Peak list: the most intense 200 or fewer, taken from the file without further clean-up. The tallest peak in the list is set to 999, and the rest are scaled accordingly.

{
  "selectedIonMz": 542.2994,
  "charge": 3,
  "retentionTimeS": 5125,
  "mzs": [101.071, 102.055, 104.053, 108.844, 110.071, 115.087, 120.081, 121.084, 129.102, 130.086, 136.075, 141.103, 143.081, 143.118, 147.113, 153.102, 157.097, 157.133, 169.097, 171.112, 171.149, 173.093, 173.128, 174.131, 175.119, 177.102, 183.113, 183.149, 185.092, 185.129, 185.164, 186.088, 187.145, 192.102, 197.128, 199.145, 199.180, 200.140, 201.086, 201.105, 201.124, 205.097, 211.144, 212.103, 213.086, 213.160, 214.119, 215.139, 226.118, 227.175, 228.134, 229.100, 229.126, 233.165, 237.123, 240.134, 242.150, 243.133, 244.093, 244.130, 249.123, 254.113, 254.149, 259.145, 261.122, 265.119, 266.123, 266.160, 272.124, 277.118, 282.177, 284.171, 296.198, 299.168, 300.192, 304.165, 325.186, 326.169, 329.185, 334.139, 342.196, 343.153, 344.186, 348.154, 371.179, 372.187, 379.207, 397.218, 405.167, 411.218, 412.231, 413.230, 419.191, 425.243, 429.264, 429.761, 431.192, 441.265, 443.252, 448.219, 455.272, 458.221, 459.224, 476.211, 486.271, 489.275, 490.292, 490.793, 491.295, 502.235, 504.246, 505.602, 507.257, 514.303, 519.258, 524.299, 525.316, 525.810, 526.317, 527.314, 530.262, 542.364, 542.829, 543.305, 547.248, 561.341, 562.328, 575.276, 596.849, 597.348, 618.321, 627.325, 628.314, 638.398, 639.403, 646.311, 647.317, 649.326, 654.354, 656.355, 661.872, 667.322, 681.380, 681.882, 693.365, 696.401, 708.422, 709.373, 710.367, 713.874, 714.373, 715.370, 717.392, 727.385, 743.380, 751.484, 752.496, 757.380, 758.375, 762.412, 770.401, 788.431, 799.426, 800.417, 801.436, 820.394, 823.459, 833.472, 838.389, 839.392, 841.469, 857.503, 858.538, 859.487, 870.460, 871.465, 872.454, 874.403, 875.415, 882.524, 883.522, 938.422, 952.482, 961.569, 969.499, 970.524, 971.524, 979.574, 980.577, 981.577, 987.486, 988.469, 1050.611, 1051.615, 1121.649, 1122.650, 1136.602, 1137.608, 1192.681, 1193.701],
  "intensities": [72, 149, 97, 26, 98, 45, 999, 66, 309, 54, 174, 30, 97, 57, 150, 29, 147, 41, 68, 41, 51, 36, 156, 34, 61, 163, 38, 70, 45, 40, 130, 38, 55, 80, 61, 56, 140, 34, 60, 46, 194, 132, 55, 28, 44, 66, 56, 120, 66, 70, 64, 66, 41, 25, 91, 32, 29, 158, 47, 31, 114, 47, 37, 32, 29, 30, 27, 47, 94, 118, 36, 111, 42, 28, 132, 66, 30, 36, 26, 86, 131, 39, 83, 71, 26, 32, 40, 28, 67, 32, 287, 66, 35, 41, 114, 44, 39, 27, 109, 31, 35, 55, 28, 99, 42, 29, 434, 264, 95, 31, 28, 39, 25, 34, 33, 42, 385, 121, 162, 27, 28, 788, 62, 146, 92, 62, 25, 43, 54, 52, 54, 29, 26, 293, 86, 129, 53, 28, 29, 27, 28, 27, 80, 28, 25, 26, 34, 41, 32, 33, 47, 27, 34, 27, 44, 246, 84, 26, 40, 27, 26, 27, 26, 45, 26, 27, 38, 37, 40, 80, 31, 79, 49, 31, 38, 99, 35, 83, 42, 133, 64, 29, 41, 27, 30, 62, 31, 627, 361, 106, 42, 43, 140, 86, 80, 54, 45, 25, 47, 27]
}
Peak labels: 120.081 [immonium F], 979.574 [y9], 490.292 [y9++], 525.316 [y5], 980.577 [y9 isotope], 129.102 [a2], 638.398 [y6], 412.231 [y4], 490.793 [y9++ isotope], 751.484 [y7], 177.102 [internal GF-CO], 526.317 [y5 isotope], 147.113 [y1], 102.055 [immonium E], 157.097 [b2], 199.180 [internal LI-CO], 1050.611 [y10], 882.524 [y8], 205.097 [internal GF], 646.311 [b7], 525.810 [y10++], 277.118 [internal FE], 249.123 [internal FE-CO], 284.171 [y2], 981.577 [y9 2nd isotope], 110.071 [immonium H], 143.081 [internal AA], 104.053 [immonium M], 491.295 [y9++ 2nd isotope], 272.124 [internal EAA], 639.403 [y6 isotope], 334.139 [internal GFE], 1051.615 [y10 isotope], 874.403 [b9], 1121.649 [y11], 348.154 [internal FEA], 227.175 [internal LI], 169.097 [internal AP], 229.100 [internal PM], 121.084 [immonium F isotope], 304.165 [b3], 883.522 [y8 isotope], 201.086 [internal EA], 143.118 [internal IG-CO], 214.119 [internal AAA], 1122.650 [y11 isotope], 130.086 [y1-NH3], 596.849 [y12++], 618.321 [a7], 647.317 [b7 isotope], 597.348 [y12++ isotope], 1192.681 [y12], 254.113 [internal EAA-H2O], 266.160 [y2-H2O], 201.105 [internal PM-CO], 115.087 [internal AA-CO], 743.380 [b8], 575.276 [b6], 987.486 [b10], 171.112 [internal IG], 379.207 [internal IGAH], 173.093 [internal EA-CO], 419.191 [internal FEAA], 240.134 [internal AAP], 969.499 [b10-H2O], 141.103 [internal AP-CO], 242.150 [internal IGA], 504.246 [b5], 266.123 [internal GAH], 628.314 [b7-H2O]
Top candidate: VGFEAAAPMLIIGAHK [very strong, 99%]
Modified residues: none; Molecular formula: C75H121N19O19S; Precursor error: -2.7 ppm; Bond coverage: 13 of 15; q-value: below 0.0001; Measured neutral mass: 1623.876 Da

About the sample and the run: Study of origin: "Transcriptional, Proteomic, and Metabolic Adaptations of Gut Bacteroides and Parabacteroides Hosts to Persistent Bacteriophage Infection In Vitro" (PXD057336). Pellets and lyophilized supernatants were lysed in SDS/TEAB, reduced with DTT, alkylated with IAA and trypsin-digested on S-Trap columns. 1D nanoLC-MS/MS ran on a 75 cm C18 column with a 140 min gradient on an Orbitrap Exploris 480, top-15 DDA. Cleaved with trypsin. Instrument used: Orbitrap Exploris 480. Fragmentation used: HCD.